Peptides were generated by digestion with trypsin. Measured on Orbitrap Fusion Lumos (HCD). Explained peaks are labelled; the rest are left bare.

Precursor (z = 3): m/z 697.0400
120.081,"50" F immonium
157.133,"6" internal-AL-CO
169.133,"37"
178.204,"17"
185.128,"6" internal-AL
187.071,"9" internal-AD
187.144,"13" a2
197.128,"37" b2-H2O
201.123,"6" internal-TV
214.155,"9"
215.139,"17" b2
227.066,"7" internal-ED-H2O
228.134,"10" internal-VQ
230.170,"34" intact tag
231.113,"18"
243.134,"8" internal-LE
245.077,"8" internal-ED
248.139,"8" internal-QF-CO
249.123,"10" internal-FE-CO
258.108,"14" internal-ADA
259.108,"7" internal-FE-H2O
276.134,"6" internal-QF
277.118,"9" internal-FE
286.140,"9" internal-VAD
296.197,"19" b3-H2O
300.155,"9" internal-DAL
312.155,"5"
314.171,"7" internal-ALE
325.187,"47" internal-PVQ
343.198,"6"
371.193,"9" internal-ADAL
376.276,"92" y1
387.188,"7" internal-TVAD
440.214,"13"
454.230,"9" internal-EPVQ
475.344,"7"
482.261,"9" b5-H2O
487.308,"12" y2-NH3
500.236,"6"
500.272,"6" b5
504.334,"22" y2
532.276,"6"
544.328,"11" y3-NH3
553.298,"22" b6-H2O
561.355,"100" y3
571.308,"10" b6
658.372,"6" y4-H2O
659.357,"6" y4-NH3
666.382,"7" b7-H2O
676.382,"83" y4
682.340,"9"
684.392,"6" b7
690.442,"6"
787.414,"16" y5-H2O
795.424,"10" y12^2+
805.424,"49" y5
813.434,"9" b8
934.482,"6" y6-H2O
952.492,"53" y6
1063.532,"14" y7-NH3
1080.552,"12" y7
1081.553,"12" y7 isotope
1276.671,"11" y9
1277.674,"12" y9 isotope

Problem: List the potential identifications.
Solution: LTVADALEPVQFEDGQK[TMT6plex]
Conf.: very high, 99%

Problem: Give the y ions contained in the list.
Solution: y1, y2, y3, y4, y5, y6, y7, y9 and y12.

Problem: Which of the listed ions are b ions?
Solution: b2, b5, b6, b7 and b8.

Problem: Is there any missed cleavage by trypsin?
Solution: No missed cleavages.